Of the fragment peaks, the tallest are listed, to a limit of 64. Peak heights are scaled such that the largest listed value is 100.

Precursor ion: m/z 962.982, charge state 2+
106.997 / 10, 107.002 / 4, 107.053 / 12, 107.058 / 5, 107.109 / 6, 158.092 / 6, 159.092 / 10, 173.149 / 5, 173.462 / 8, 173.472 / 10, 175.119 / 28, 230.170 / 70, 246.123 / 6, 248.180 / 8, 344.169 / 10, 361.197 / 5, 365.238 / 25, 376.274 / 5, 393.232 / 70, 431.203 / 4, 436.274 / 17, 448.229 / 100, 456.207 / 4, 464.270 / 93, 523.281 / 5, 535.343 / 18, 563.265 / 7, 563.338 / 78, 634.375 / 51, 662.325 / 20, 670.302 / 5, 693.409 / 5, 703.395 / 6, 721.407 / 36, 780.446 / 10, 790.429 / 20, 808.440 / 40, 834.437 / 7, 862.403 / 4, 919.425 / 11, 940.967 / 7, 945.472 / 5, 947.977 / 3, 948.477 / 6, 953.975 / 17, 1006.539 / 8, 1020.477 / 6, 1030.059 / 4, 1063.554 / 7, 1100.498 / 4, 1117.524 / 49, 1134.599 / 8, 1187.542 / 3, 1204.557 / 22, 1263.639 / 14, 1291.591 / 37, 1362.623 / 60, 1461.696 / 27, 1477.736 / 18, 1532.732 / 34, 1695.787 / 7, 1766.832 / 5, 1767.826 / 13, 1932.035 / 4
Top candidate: (tmt)-YAVASSPTGAEVDSWR, 99%
Mods: a TMT 6/10/11-plex tag on the N-terminus; Elemental formula: C82[13C]4H130N21[15N]O28; Explained intensity: 87%; Bonds covered: 14 of 15; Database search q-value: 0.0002; Protein: tRNA ligase (CTHT_0034810, G0S6G2); Position in protein: 68-83; Measured neutral mass: 1923.949 Da
Peak labels: 448.229: y3; 464.270: b2; 563.338: b3; 230.170: cleaved tag; 393.232: b1; 1362.623: y13; 634.375: b4; 1117.524: y10; 808.440: b6; 1291.591: y12; 721.407: b5; 1532.732: y15; 175.119: y1; 1461.696: y14; 365.238: a1; 1204.557: y11; 662.325: y5; 790.429: b6-H2O; 1477.736: b13; 535.343: a3; 436.274: a2; 953.975: precursor-H2O++; 1263.639: b11; 919.425: y8; 780.446: a6; 159.092: imm. W; 344.169: y2-NH3; 1006.539: b8; 1134.599: b10; 1063.554: b9; 1020.477: y9; 158.092: y1-NH3; 703.395: b5-H2O; 361.197: y2; 693.409: a5; 456.207: int PTGAE; 1100.498: y10-NH3; 431.203: y3-NH3; 862.403: y7

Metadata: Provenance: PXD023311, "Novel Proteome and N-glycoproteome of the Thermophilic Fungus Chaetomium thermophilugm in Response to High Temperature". This sample is of Thermochaetoides thermophila origin. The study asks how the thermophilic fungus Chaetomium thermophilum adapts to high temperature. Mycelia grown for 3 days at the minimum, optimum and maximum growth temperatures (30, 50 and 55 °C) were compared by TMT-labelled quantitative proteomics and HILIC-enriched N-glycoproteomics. Proteins were proteolysed with trypsin. The spectra come from Q Exactive Plus, and fragmentation was by HCD.